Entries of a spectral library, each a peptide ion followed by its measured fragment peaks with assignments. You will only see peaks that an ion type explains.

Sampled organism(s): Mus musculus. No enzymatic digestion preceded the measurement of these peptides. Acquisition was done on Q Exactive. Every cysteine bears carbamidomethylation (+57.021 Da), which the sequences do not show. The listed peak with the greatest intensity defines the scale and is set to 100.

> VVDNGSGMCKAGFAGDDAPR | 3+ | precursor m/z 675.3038
(1825.7527 100.00) <y18>
(171.1490 72.36) <a2>
(976.4414 36.60) <y10>
(343.2084 33.25) <y3>
(1710.7292 33.20) <y17>
(1596.6807 28.34) <y16>
(905.4060 28.22) <y9>
(630.2831 24.35) <y6>
(199.1441 24.08) <b2>
(701.3206 22.91) <y7>
(458.2354 20.25) <y4>
(1452.6302 20.01) <y14>
(1264.5730 17.52) <y12>
(1539.6660 15.50) <y15>
(1104.5400 14.71) <y11>
(1924.8218 13.31) <y19>
(1807.7335 11.10) <y18-H2O>
(289.1325 8.61) <int(CK)>
(120.0810 7.81) <immonium F>
(848.3846 7.79) <y8>
(272.1714 6.85) <y2>
(1693.6962 6.62) <y17-NH3>
(314.1699 6.16) <b3>
(255.1450 5.31) <y2-NH3>
(1395.6184 5.21) <y13>
(904.8722 5.07) <y18-NH3^2+>
(175.1189 4.51) <y1>
(573.2616 4.49) <y5>
(133.0432 4.18) <immonium C(cam)>
Reliability: 99%